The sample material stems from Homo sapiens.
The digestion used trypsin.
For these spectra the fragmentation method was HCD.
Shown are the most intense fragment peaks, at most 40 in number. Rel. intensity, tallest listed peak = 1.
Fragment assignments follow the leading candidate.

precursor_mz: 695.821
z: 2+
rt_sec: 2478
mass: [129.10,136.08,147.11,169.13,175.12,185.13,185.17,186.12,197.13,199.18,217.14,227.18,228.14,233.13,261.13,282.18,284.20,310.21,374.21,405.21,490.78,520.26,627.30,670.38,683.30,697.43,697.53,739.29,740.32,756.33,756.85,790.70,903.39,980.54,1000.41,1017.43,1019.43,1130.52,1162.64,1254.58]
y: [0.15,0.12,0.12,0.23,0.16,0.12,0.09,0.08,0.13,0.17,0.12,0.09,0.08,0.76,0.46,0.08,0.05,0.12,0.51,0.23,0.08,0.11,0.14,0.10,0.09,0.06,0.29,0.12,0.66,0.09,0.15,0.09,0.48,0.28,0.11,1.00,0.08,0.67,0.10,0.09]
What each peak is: y1 at 175.12 | y3 at 405.21 | y5 at 683.30 | y6 at 740.32 | y7 at 903.39 | y8 at 1017.43 | y9 at 1130.52 | b2 at 261.13 | b3 at 374.21 | y8-NH3 at 1000.41 | b2-CH4SO at 197.13 | b3-CH4SO at 310.21 | a2 at 233.13 | LL-CO internal at 199.18 | LL internal at 227.18 | LN internal at 228.14 | Y immonium at 136.08
Sequence: M[Oxidation]LLNYGYDTER
Confidence in the match: near certain, 99%
PTMs: oxidation on M1; Chemical formula: C60H91N15O21S; Source protein: Ankyrin repeat and SOCS box protein 14 (ASB14, A6NK59); Protein's organism: Homo sapiens; Observed mass: 1389.627 Da